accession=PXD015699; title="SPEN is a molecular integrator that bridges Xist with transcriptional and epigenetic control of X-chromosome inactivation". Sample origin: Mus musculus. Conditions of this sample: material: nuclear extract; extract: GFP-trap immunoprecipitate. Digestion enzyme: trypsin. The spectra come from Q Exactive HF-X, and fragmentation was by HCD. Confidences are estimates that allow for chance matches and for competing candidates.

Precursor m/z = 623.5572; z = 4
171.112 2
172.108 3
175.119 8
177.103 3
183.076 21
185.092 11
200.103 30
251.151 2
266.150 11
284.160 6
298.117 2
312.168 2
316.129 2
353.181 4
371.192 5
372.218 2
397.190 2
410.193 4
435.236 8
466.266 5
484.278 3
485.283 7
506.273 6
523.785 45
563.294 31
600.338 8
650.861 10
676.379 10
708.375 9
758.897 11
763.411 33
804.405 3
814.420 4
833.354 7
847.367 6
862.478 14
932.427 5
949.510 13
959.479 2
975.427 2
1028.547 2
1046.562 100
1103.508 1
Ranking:
1. TGYHGPAYQTDTSAAQVPFARPR, probability 90%
Formula: C110H163N33O34 | Theoretical neutral mass: 2490.2040 Da | Intensity explained: 14% | Bonds covered: 7 of 22 | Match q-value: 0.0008 | Protein match: Scm-like with four MBT domains protein 2 (Sfmbt2, Q5DTW2) | Taxon: Mus musculus | Precursor neutral mass: 2490.200 Da | Residues whose order the peaks leave open: T1-Y8, S13-V17, P18-P22
Peak assignments: 758.897 (y14++), 650.861 (y12++), 708.375 (y13++), 600.338 (y11++), 175.119 (y1), 847.367 (b8), 506.273 (y14+++), 814.420 (y15-NH3++), 372.218 (y6++), 975.427 (b9)
Probably co-isolated: AQPSVSLGAPYR, 2+, precursor 623.33. Ions: 200.103 (b2), 435.236 (y3), 563.294 (y5), 676.379 (y6), 763.411 (y7), 862.478 (y8), 949.510 (y9), 1046.562 (y10)